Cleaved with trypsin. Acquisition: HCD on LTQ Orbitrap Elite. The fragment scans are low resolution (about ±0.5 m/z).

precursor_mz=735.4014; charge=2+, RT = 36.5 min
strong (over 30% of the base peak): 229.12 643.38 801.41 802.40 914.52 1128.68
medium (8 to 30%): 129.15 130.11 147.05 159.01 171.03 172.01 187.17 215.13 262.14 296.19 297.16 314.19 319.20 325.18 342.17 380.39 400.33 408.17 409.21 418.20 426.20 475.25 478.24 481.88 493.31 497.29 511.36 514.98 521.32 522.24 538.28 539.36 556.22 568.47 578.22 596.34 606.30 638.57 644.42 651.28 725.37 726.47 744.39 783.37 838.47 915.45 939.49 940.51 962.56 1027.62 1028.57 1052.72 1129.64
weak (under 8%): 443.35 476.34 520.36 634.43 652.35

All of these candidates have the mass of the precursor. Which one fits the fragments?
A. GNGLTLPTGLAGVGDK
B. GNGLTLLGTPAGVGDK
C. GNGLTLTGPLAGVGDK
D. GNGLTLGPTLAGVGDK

The answer is B, GNGLTLLGTPAGVGDK.

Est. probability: 99%
Fragment matches: 129.15 -> y1-H2O; 147.05 -> y1; 229.12 -> b3; 262.14 -> y2; 314.19 -> a4; 319.20 -> y3; 325.18 -> b4-NH3; 342.17 -> b4; 418.20 -> y4; 426.20 -> b5-NH3; 443.35 -> b5; 475.25 -> y5; 476.34 -> y5 isotope; 538.28 -> b6-H2O; 539.36 -> b6-NH3; 643.38 -> y7; 644.42 -> y7 isotope; 744.39 -> y8; 801.41 -> y9; 802.40 -> y9 isotope; 914.52 -> y10; 915.45 -> y10 isotope; 1027.62 -> y11; 1028.57 -> y11 isotope; 1052.72 -> b12; 1128.68 -> y12; 1129.64 -> y12 isotope